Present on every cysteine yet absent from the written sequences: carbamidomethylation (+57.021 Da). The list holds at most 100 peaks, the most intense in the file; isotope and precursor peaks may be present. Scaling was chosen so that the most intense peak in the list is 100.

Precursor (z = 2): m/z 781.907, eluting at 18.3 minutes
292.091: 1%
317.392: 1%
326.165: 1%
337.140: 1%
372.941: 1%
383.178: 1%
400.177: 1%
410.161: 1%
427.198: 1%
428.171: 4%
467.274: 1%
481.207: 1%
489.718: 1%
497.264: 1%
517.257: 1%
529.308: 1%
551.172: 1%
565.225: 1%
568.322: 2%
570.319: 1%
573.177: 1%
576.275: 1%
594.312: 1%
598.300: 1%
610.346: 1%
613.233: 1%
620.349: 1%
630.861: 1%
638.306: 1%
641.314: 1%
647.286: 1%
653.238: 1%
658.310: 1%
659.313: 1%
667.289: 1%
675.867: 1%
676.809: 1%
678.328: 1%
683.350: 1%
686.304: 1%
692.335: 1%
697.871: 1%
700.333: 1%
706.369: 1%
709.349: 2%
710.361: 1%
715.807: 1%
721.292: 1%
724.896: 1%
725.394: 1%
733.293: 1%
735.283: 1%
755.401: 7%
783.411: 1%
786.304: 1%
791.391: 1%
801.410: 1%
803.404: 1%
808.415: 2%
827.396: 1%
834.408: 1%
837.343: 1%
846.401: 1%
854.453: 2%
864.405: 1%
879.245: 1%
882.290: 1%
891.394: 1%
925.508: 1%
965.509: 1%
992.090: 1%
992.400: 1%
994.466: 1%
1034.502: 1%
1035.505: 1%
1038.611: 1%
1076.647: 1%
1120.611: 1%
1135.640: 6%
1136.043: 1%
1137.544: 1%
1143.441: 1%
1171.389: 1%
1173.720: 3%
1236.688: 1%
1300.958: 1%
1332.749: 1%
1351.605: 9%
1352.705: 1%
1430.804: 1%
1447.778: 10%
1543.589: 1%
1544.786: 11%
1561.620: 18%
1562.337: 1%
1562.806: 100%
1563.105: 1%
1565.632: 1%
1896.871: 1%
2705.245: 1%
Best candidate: DPNTPLAVPEKPER
Match probability: 90%
Other candidates: nothing close
Calculated mass: 1561.8100 Da | Observed mass: 1561.799 Da
Ion assignments: y4 529.308 | y6 755.401 | y8 925.508 | y10 1135.640 | y10^2 568.322 | y11 1236.688 | y12^2 675.867 | y13 1447.778 | b4 428.171 | b6 638.306 | b7 709.349 | b8 808.415 | b10 1034.502 | y5-17 641.314 | b4-18 410.161 | b8-17 791.391 | a4 400.177 | precursor 1562.806 | b10+i 1035.505

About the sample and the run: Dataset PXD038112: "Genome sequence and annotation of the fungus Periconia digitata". The origin of the sample is Periconia digitata. The sample: strain: Y3 (CNCM I-4278); material: mycelium. The proteins had been digested by trypsin. Acquisition was done on timsTOF Pro.